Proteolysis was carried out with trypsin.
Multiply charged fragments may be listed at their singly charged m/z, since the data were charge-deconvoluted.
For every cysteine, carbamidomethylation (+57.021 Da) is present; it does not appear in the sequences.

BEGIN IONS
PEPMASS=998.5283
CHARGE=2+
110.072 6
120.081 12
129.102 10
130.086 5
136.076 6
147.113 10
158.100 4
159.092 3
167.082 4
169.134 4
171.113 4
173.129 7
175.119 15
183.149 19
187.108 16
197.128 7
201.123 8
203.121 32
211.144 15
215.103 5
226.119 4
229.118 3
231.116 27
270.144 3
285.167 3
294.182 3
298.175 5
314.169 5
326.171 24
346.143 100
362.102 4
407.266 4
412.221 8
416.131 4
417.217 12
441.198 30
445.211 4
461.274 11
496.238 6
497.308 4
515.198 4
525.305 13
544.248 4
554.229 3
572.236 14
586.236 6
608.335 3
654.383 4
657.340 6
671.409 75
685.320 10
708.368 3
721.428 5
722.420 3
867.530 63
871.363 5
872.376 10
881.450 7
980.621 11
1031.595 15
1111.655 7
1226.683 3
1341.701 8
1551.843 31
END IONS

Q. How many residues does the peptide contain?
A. Length: 18 residues.

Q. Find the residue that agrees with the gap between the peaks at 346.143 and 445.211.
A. Delta = 99.068; match: valine (V) (residue mass 99.068).

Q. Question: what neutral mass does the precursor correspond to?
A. 1995.042 Da; that is (m/z − 1.00728) times 2.

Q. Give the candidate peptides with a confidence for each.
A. MVDVPLDDMLPVPLSNIK (99%)

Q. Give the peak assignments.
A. 346.143 = b3, 671.409 = y6, 867.530 = y8, 203.121 = a2, 1551.843 = y14, 441.198 = internal-PLDD, 231.116 = b2, 326.171 = internal-PLD, 183.149 = internal-PL-CO, 187.108 = internal-VD-CO, 211.144 = internal-PL, 572.236 = internal-PLDDM, 525.305 = internal-PLSNI, 417.217 = a4, 980.621 = y9, 461.274 = y4, 129.102 = y1-H2O, 685.320 = internal-PLDDML, 147.113 = y1, 201.123 = internal-LS, 412.221 = internal-PLSN, 1341.701 = y12, 197.128 = internal-VP, 173.129 = internal-LS-CO, 1111.655 = y10, 130.086 = y1-NH3, 215.103 = internal-VD, 298.175 = internal-PLS, 314.169 = internal-VDV, 654.383 = y6-NH3, 169.134 = internal-VP-CO, 362.102 = internal-DDM, 445.211 = b4, 407.266 = internal-LPVP, 229.118 = internal-LD, 1226.683 = y11, 294.182 = internal-PVP

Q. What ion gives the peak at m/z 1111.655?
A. m/z 1111.655: y10, the last 10 residues (MLPVPLSNIK), charge 1+.

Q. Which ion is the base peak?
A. m/z 346.143, ion b3, the first 3 residues (MVD), charge 1+.

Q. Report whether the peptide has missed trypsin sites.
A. No, none.